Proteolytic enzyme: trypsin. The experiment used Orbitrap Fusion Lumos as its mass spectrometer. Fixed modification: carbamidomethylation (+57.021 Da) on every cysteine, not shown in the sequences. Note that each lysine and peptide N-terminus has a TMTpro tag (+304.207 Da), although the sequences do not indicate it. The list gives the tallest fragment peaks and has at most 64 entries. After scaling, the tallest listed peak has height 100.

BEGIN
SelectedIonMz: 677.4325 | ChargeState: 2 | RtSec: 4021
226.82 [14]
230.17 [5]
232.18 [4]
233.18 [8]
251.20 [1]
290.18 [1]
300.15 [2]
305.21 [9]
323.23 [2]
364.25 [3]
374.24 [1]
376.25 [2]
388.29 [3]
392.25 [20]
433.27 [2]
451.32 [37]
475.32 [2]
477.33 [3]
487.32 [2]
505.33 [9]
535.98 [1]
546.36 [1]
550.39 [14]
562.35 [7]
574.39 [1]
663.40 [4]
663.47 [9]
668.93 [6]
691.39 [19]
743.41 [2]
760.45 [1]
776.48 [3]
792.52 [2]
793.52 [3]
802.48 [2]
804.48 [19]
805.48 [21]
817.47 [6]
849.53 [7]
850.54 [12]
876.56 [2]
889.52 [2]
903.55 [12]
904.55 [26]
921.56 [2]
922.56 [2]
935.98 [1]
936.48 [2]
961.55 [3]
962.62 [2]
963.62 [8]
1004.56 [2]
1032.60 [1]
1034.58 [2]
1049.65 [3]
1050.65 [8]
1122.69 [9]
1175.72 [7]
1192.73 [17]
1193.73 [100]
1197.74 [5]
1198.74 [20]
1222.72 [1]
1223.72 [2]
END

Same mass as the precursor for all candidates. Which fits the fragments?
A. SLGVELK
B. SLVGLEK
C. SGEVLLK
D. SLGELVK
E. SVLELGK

D; SLGELVK.

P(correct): 99%
Fragment ions: {"300.15": "internal-LGE", "305.21": "whole tag", "364.25": "a1", "392.25": "b1", "451.32": "y1", "477.33": "a2", "487.32": "b2-H2O", "505.33": "b2", "550.39": "y2", "562.35": "b3", "663.40": "a4", "663.47": "y3", "691.39": "b4", "776.48": "a5", "792.52": "y4", "804.48": "b5", "849.53": "y5", "903.55": "b6", "962.62": "y6"}